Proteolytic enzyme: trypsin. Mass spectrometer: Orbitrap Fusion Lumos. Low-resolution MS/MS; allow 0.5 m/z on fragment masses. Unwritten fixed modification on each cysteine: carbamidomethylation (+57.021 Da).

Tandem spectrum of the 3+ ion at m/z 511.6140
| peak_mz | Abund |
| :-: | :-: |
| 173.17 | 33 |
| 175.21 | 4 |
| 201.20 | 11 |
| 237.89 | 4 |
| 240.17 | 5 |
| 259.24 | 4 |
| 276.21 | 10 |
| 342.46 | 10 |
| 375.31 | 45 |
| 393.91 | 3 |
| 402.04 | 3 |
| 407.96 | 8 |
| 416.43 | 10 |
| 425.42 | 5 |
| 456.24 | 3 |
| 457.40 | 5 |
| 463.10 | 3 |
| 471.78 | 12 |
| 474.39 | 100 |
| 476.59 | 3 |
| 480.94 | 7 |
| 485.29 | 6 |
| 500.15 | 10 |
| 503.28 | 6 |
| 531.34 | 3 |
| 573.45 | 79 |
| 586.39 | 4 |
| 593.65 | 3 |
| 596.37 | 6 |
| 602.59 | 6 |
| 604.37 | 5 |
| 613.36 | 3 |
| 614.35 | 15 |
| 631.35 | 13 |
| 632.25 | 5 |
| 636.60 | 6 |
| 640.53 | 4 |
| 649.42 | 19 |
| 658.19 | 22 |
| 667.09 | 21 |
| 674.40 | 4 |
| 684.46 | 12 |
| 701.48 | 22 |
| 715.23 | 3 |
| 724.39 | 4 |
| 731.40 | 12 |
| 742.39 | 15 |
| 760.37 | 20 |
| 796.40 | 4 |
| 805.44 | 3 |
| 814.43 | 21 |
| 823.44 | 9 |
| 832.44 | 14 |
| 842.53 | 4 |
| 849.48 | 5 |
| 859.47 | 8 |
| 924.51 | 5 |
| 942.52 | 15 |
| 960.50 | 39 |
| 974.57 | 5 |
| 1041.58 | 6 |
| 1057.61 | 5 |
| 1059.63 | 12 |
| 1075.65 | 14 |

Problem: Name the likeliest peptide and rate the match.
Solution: SIEKTDGTQVVVTR - very high

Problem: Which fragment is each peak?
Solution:
173.17: a2+
175.21: y1+
201.20: b2+
237.89: y4++
259.24: y2-NH3+
276.21: y2+
375.31: y3+
407.96: b8-H2O++
457.40: y4-NH3+
471.78: b9-H2O++
474.39: y4+
480.94: b9++
531.34: a5+
573.45: y5+
602.59: y11++
667.09: y12++
674.40: b6+
684.46: y6-NH3+
701.48: y6+
731.40: b7+
814.43: b8-H2O+
832.44: b8+
842.53: y8-NH3+
859.47: y8+
942.52: b9-H2O+
960.50: b9+
974.57: y9+
1041.58: b10-H2O+
1057.61: y10-H2O+
1059.63: b10+
1075.65: y10+

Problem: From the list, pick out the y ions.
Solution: y1, y2, y3, y4, y5, y6, y8, y9, y10, y11 and y12.

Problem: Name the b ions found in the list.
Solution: b2, b6, b7, b8, b9 and b10.

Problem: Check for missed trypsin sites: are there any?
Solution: Number missed: 1, directly after K4.

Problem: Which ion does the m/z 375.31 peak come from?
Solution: The ion y3+ gives the peak at m/z 375.31; it corresponds to the last 3 residues (VTR), charge 1+.